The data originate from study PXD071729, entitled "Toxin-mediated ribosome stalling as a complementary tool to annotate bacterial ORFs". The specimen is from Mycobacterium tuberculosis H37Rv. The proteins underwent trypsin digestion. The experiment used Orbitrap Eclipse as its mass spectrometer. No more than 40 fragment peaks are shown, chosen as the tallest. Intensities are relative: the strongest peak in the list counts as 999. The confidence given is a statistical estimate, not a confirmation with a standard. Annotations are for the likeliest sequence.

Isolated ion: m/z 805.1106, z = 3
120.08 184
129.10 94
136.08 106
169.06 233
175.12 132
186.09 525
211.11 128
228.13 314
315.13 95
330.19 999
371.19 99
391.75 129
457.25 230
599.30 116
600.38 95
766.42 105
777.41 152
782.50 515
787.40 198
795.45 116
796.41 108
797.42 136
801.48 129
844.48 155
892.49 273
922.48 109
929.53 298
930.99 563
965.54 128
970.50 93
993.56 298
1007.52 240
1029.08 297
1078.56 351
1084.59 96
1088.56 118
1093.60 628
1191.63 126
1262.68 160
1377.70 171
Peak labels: {"1093.60": "y22^2+", "186.09": "int(GAG)", "782.50": "y7", "228.13": "b2", "929.53": "y18^2+", "993.56": "y20^2+", "1029.08": "y21^2+", "844.48": "y16^2+", "175.12": "y1", "391.75": "y7^2+", "211.11": "b2-NH3", "136.08": "imm Y", "1084.59": "y22-H2O^2+"}
Call: VQEAGAGIVSLSGLYADPLGALRR, probability 90%
Mods: none
Formula: C106H177N31O33
Monoisotopic mass: 2412.3125 Da
Precursor mass error: -1.1 ppm
Explained intensity: 40%
Cleavages seen: 7 of 23
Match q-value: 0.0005
Organism: Mycobacterium tuberculosis
Neutral mass: 2412.310 Da
Residues the ladder does not order: V1-Q2, G5-A6, G7-I8, V9-D17, P18-R23